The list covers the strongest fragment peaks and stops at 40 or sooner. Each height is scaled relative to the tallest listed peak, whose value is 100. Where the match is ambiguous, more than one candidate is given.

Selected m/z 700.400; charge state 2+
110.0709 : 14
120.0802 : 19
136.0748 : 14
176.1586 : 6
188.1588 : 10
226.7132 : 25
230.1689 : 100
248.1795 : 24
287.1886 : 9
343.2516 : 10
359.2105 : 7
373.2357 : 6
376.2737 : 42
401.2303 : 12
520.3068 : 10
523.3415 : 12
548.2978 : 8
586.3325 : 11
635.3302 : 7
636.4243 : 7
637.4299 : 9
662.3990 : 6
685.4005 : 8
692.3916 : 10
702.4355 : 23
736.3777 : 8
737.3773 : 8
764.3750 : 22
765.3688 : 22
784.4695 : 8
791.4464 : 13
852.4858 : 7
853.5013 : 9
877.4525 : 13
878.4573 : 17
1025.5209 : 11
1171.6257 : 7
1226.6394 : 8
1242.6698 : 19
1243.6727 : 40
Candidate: [TMT6plex]-GNFSELFK[TMT6plex] - 99%
Mods: a TMT 6/10/11-plex tag on the N-terminus and a TMT 6/10/11-plex tag on K8 | Intensity explained: 49% | Observed mass: 1398.785 Da
What each peak is:
mz,ion
230.1689,tag ion
376.2737,y1
764.3750,b5
765.3688,b5 13C
120.0802,imm. F
877.4525,b6
523.3415,y2
401.2303,b2
520.3068,a3
287.1886,b1
736.3777,a5
548.2978,b3
852.4858,y5
635.3302,b4
636.4243,y3
373.2357,a2

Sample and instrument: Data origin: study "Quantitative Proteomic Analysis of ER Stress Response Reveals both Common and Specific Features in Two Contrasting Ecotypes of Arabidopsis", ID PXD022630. Taxon: Arabidopsis thaliana. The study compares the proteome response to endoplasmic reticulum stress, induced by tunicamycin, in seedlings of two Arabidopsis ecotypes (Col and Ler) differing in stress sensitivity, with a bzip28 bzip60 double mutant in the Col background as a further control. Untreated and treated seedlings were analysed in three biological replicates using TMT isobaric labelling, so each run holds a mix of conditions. The sample: material: whole seedlings. The protease here was trypsin. Instrument: Q Exactive; fragmentation: HCD.